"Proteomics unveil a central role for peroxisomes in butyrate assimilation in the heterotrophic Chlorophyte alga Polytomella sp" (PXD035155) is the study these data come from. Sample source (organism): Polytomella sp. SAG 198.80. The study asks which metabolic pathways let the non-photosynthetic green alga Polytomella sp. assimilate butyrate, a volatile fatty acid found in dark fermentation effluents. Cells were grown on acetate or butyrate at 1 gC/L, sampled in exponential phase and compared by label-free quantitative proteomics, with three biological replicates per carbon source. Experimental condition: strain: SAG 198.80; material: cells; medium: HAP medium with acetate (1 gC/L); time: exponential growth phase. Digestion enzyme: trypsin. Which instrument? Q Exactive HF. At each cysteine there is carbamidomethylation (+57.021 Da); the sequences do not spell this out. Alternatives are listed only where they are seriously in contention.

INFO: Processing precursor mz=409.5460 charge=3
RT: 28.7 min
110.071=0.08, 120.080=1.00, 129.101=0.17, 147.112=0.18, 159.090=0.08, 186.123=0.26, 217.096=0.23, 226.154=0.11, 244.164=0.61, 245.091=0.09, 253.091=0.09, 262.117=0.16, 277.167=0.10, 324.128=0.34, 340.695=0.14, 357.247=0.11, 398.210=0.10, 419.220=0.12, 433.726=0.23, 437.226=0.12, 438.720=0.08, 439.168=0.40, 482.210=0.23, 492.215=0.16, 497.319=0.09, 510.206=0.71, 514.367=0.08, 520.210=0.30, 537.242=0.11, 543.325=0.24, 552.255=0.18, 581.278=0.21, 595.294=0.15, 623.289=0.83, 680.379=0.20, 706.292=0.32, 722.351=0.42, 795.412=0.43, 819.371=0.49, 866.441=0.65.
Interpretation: FNVADHWLPK
Confidence in the match: 0.99
Modifications: none | Molecular formula: C59H83N15O14 | Theoretical neutral mass: 1225.6244 Da | Error: -6.7 ppm | Matched intensity: 61% | Cleavages seen: 8 of 9 | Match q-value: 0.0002 | Protein: GST N-terminal domain-containing protein (PPAR00522_LOCUS17437, A0A7S0VEM9) | Observed mass: 1225.616 Da | Stretches of unproven order: F1-N2
Matched peaks:
147.112  y1
244.164  y2
357.247  y3
543.325  y4
680.379  y5
340.695  y5(2+)
795.412  y6
398.210  y6(2+)
866.441  y7
433.726  y7(2+)
262.117  b2
129.101  y1-H2O
226.154  y2-H2O
245.091  b2-NH3
253.091  int(DH)
324.128  int(ADH)
437.226  int(HWL)
439.168  int(DHW)
510.206  int(ADHW)
552.255  int(DHWL)
110.071  Imm-H
120.080  Imm-F
159.090  Imm-W